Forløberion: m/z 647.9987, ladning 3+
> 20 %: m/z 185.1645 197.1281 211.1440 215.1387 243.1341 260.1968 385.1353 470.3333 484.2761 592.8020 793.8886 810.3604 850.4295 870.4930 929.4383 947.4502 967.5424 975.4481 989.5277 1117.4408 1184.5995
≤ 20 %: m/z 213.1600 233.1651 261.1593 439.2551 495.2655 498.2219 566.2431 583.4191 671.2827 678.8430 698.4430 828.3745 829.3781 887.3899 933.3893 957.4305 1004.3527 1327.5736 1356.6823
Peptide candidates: unknown
Measured neutral mass: 1940.974 Da

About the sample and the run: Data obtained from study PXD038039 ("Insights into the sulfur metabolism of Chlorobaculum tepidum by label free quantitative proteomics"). The sample was prepared from Chlorobaculum tepidum TLS. Experimental condition: material: whole cell lysate; time: 40 hours post incubation. The proteins underwent trypsin digestion. The experiment used HCD for fragmentation.